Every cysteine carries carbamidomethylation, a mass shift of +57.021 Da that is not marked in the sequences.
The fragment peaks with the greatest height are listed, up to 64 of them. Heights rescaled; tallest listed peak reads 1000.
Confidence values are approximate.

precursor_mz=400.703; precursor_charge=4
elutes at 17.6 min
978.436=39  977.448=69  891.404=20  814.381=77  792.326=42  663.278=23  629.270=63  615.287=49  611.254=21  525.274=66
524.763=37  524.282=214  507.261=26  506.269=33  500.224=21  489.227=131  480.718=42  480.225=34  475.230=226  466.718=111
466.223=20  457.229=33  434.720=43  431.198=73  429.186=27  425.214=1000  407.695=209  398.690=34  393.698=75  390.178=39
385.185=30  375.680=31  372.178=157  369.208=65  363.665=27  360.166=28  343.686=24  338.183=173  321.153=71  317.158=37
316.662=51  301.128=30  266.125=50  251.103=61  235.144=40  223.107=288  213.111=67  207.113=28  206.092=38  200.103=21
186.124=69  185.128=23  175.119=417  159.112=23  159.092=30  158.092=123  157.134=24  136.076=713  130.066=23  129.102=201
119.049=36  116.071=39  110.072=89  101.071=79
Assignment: GKEYHQAYVVSYR
Estimated probability: 99%
Mods: none | Matched intensity: 72% | Cleavages seen: 9 of 12 | Protein match: Alpha-2-macroglobulin isoform X1 (LOC106612536, A0ABM3FAW8) | Residues: 706-718 | Protein's organism: Salmo salar | Observed mass: 1598.783 Da
Assigned peaks: 175.119 is y1 | 338.183 is y2 | 425.214 is y3 | 213.111 is y3++ | 524.282 is y4 | 186.124 is b2 | 615.287 is b5 | 372.178 is b6++ | 814.381 is b7 | 407.695 is b7++ | 977.448 is b8 | 489.227 is b8++ | 158.092 is y1-NH3 | 321.153 is y2-NH3 | 506.269 is y4-H2O | 507.261 is y4-NH3 | 363.665 is b6-NH3++ | 398.690 is b7-H2O++ | 480.225 is b8-H2O++ | 480.718 is b8-NH3++ | 200.103 is internal QA | 223.107 is internal SY-CO | 251.103 is internal SY | 266.125 is internal HQ | 301.128 is internal YH | 429.186 is internal YHQ | 500.224 is internal YHQA | 101.071 is immonium Q | 110.072 is immonium H | 136.076 is immonium Y

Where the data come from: Taxonomy: Salmo salar. Experimental condition: material: blood serum. Protein digestion was performed with trypsin. Recorded with HCD fragmentation (instrument: Q Exactive).